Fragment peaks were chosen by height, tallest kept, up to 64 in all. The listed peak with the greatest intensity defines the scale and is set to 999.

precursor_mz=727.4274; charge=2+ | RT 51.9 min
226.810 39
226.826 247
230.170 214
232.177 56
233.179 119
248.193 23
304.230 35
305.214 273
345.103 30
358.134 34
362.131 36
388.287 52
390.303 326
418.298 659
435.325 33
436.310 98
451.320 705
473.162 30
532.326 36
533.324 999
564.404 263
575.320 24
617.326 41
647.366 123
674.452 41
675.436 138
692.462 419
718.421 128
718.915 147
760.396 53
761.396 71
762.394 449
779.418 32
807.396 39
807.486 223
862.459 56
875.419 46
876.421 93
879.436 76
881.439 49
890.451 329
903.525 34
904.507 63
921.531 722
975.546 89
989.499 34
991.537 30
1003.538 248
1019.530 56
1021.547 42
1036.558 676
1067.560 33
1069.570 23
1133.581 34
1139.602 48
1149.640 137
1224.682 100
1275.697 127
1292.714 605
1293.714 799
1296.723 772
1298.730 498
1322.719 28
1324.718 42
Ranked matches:
1) [TMTpro]-IN[Deamidated]NDQIK[TMTpro] (99%)
Modifications: a TMTpro tag on the N-terminus, deamidation on N2 and a TMTpro tag on K7
Molecular formula: C51[13C]14H110N12[15N]4O20
Monoisotopic mass: 1452.8433 Da
Error: -2.1 ppm
Cleavages seen: 6 of 6
Stretches of unproven order: none
What each peak is:
226.810 39 unknown
226.826 247 unknown
230.170 214 unknown
232.177 56 unknown
233.179 119 unknown
248.193 23 unknown
304.230 35 unknown
305.214 273 tag ion
345.103 30 int N[Deamidated]ND
358.134 34 int NDQ
362.131 36 unknown
388.287 52 unknown
390.303 326 a1
418.298 659 b1
435.325 33 unknown
436.310 98 unknown
451.320 705 y1
473.162 30 int N[Deamidated]NDQ
532.326 36 unknown
533.324 999 b2
564.404 263 y2
575.320 24 unknown
617.326 41 unknown
647.366 123 b3
674.452 41 y3-H2O
675.436 138 y3-NH3
692.462 419 y3
718.421 128 parent-H2O++
718.915 147 parent-NH3++
760.396 53 unknown
761.396 71 unknown
762.394 449 b4
779.418 32 unknown
807.396 39 unknown
807.486 223 y4
862.459 56 a5
875.419 46 unknown
876.421 93 unknown
879.436 76 unknown
881.439 49 unknown
890.451 329 b5
903.525 34 y5-H2O
904.507 63 y5-NH3
921.531 722 y5
975.546 89 a6
989.499 34 unknown
991.537 30 unknown
1003.538 248 b6
1019.530 56 y6-NH3
1021.547 42 unknown
1036.558 676 y6
1067.560 33 unknown
1069.570 23 unknown
1133.581 34 unknown
1139.602 48 unknown
1149.640 137 unknown
1224.682 100 unknown
1275.697 127 unknown
1292.714 605 unknown
1293.714 799 unknown
1296.723 772 unknown
1298.730 498 unknown
1322.719 28 unknown
1324.718 42 unknown

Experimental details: The sample was digested using trypsin. Source instrument: Orbitrap Fusion Lumos.